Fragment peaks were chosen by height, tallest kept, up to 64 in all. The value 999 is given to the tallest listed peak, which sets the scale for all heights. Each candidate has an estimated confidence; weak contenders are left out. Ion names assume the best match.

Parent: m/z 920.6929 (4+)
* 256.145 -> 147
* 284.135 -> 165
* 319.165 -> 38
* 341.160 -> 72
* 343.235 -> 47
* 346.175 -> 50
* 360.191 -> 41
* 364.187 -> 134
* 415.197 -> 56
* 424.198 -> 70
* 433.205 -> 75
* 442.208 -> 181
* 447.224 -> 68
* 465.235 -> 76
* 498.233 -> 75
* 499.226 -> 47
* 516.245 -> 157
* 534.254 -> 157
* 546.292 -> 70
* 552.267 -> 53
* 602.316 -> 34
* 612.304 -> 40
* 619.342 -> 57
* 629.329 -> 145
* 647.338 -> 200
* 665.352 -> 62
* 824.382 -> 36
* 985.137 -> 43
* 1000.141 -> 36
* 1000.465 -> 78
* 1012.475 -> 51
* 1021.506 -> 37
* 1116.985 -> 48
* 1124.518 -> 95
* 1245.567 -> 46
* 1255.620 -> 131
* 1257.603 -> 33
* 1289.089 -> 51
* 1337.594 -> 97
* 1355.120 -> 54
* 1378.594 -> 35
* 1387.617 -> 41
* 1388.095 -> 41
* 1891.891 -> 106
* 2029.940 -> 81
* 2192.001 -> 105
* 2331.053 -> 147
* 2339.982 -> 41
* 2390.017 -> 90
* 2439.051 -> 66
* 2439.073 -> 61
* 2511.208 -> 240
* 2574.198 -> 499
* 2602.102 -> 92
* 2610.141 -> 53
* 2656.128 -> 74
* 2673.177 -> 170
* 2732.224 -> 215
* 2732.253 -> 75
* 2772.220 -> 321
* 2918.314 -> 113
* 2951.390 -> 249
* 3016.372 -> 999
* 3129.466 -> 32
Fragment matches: 341.160 is internal-PWG, 343.235 is y3, 346.175 is b3-H2O, 364.187 is b3, 433.205 is internal-PTSF, 442.208 is internal-PWGT, 447.224 is b4-H2O, 465.235 is b4, 534.254 is b5-H2O, 552.267 is b5, 647.338 is b6-H2O, 665.352 is b6, 1255.620 is y11, 1891.891 is y17, 2192.001 is y19, 2574.198 is y23, 2732.253 is y25, 2918.314 is y26, 2951.390 is y27-CH4SO
Peptide: SYLTSLPWGTPDAVYHGPTSFM[Oxidation]PHTEDVYAVPK, fairly confident, 90%
Modified residues: oxidation on M22
Molecular formula: C170H243N39O51S
Mass error: +2.3 ppm
Bond coverage: 11 of 32
Observed mass: 3678.742 Da
Residues the ladder does not order: S1-L3, G9-T10, P11-V14, Y15-H16, G17-M22, P23-A30, V31-K33

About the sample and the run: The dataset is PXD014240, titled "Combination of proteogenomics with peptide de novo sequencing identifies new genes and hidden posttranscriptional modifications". Organism: Sordaria macrospora. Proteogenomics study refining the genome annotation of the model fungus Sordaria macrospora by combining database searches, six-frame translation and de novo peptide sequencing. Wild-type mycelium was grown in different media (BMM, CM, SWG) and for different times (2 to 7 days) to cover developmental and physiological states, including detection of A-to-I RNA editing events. Sample details: strain: R19027 (wild type); genotype: wild type; genome: PRJNA391581; material: mycelium; time: 7 days; medium: BMM liquid medium; method: trypsin digestion, pH 8. Proteins were proteolysed with trypsin.